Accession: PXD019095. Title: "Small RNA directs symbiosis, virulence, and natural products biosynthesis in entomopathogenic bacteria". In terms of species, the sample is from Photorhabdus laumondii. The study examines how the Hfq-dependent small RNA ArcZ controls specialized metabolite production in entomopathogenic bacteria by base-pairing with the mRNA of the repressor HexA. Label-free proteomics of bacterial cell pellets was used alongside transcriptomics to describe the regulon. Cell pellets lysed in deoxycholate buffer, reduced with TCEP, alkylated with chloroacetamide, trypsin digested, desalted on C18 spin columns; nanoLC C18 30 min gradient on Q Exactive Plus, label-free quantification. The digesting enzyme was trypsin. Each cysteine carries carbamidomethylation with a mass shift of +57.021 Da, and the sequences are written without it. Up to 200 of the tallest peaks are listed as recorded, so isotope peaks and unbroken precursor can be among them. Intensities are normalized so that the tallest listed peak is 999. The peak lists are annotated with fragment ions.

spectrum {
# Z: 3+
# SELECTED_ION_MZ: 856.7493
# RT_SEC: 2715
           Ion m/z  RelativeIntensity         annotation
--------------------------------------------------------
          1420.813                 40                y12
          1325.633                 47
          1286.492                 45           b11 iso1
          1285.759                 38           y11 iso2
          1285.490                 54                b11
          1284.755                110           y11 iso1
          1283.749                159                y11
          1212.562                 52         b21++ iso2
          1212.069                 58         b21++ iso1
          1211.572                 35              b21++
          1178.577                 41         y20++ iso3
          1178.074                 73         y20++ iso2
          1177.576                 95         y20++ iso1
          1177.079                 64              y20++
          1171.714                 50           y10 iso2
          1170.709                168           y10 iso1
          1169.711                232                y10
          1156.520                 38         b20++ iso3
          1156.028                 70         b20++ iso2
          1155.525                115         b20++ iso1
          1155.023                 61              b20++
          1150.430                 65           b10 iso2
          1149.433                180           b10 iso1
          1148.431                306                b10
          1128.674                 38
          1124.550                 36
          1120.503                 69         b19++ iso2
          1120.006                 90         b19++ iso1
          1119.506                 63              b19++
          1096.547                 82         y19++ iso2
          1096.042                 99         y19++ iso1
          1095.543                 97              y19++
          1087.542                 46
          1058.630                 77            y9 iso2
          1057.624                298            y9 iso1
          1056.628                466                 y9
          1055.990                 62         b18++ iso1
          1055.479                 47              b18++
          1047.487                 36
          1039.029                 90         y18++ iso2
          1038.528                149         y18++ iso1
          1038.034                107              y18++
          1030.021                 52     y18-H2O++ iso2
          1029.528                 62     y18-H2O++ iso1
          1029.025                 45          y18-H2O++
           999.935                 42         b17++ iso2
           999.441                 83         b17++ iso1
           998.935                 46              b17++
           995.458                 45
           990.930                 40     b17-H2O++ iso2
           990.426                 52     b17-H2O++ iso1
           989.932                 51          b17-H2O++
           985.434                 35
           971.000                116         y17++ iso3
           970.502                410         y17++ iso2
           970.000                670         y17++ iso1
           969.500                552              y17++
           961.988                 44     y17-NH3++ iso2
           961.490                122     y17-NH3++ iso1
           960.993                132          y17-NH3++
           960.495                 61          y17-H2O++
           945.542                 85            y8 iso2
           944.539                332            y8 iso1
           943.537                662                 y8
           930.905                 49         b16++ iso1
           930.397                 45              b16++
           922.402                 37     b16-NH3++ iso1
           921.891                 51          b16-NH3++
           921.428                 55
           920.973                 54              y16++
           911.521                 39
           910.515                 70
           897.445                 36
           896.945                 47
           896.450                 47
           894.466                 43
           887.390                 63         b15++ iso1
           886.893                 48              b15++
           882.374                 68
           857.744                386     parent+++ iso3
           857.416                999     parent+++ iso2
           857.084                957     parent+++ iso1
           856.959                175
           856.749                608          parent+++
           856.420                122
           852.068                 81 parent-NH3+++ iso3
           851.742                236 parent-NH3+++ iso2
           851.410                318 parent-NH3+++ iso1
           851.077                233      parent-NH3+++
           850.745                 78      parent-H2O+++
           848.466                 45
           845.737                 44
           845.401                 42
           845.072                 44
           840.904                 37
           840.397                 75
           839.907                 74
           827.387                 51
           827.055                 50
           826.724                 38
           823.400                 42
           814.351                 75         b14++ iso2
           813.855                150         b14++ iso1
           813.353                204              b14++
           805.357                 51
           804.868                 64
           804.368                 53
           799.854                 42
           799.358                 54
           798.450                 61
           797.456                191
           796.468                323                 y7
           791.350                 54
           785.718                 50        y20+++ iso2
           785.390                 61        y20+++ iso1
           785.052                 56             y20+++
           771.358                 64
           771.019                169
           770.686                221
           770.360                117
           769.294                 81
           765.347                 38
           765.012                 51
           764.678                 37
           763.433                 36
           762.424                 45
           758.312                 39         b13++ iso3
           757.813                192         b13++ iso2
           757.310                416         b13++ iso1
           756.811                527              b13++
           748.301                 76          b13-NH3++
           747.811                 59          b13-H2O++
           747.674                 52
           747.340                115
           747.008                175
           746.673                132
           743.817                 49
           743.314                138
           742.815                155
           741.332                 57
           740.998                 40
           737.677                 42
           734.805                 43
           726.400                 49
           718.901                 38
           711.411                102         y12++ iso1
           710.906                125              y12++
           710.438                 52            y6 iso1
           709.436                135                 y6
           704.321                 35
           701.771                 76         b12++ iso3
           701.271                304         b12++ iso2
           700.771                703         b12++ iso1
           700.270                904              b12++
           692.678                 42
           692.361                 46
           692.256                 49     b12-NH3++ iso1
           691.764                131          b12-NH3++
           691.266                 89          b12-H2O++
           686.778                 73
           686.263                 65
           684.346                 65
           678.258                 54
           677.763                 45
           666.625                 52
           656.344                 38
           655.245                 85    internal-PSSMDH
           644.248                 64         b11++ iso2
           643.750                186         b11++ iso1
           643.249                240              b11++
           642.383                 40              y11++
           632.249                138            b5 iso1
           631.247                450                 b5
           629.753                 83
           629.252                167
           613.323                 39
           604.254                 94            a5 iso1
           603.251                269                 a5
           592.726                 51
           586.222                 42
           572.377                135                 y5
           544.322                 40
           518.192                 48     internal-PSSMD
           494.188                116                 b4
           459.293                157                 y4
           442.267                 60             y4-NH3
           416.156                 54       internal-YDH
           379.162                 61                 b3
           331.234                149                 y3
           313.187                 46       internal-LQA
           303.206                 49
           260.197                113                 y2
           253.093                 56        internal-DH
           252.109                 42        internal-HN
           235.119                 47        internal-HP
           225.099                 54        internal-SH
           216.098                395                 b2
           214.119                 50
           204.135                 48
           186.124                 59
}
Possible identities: {"TNYDHPSSMDHNLLFSHLQALK": "99%"}
Modified residues: none
Molecular formula: C113H170N32O35S
Calculated mass: 2567.2227 Da
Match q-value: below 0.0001
Protein: Uridine kinase (udk, Q7N6J4)
Residues: 64-85
Protein's organism: Photorhabdus laumondii